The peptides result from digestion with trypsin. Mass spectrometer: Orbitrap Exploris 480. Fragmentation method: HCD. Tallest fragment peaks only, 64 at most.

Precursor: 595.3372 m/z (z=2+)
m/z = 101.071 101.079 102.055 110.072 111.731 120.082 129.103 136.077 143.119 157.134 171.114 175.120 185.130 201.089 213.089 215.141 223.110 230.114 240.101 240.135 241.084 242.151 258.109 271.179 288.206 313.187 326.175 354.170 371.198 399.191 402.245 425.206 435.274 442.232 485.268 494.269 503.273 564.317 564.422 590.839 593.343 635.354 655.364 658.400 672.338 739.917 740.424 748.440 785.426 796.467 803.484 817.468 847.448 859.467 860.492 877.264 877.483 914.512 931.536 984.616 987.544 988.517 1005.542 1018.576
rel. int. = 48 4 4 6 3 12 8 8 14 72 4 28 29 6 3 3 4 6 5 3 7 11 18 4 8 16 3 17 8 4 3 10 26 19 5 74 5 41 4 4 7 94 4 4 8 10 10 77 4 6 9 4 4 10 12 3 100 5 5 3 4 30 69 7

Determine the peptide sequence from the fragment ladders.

Converting the precursor at m/z 595.3372 (2+) to neutral mass gives 1188.660 Da.

From a start of water plus a proton (19.018), the y ions read from the C-terminal end:
y1 175.120: +156.102 = R
y2 288.206: +113.086 = L/I
y3 435.274: +147.068 = F
y4 564.317: +129.043 = E
y5 635.354: +71.037 = A
y6 748.440: +113.086 = L/I
y7 877.483: +129.043 = E
y8 1005.542: +128.059 = Q
From the final y ion to the whole peptide (MH+): 184.13 = possibly A + L/I

b fragments, read from the N-terminus, starting with one proton (1.007):
b2 185.130: +184.123 = possibly A + L/I
b3 313.187: +128.057 = Q
b4 442.232: +129.045 = E

These singly charged ions give only part of the sequence: {184.123}QELAEFLR. L is written for L/I.

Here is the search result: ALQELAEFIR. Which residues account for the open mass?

The gap of 184.123 is AL, calculated 184.121.
The whole peptide comes to 1188.650 Da, against 1188.660 measured.

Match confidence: almost certain
Ion assignments:
101.07: imm(Q)
102.06: imm(E)
120.08: imm(F)
157.13: a2
175.12: y1
185.13: b2
201.09: internal AE
230.11: internal QE-CO
240.10: internal QE-H2O
242.15: internal LQ
258.11: internal QE
271.18: y2-NH3
288.21: y2
313.19: b3
371.20: internal LQE
425.21: b4-NH3
435.27: y3
442.23: b4
494.27: y8-H2O++
503.27: y8++
564.32: y4
635.35: y5
748.44: y6
859.47: y7-H2O
877.48: y7
988.52: y8-NH3
1005.54: y8